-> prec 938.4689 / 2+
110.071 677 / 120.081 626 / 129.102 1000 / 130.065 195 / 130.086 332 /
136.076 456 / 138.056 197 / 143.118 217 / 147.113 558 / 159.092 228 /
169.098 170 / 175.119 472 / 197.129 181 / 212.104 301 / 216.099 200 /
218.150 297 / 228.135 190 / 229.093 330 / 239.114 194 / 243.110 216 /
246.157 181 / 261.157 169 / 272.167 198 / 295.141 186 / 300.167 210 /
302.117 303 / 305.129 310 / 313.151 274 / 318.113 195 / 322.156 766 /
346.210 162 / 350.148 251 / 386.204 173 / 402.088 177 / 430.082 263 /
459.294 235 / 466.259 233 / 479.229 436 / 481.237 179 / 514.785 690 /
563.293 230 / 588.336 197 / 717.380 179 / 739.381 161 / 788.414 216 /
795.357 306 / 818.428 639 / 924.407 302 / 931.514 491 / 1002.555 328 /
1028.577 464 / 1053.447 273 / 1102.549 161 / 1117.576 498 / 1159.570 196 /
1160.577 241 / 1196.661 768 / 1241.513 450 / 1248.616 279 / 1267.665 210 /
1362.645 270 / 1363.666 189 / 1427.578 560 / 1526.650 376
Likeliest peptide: TGINQNMDAITEELQAK
Confidence in the match: good
Precursor mass error: +10.0 ppm
Intensity explained: 28%
Backbone bonds with an ion: 12 of 16
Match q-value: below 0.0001
Protein match: Actin cross-linking family 7 (MACF1, A0A5F9DUI0)
Location: 5012-5028
Organism: Oryctolagus cuniculus
Order not fixed by the main ion series: T1-N4, Q5-N6
Ions assigned:
y1-H2O: 129.10
y7: 818.43
y1: 147.11
y10: 1117.58
y8: 931.51
y1-NH3: 130.09
y9: 1002.56
y2: 218.15
y11: 1248.62
y4: 459.29
y8++: 466.26
y5: 588.34
internal MDA: 318.11
y6: 717.38
b4: 386.20
y3: 346.21

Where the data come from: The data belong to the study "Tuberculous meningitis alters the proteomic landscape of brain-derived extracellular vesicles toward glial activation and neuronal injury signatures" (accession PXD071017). The material is from Oryctolagus cuniculus. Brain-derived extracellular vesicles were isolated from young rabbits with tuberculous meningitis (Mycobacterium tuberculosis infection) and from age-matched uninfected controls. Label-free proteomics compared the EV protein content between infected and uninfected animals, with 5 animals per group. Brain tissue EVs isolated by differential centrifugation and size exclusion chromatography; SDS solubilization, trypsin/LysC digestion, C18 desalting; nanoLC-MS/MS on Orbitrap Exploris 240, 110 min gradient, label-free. Peptides were generated by digestion with trypsin. MS used: Orbitrap Exploris 240.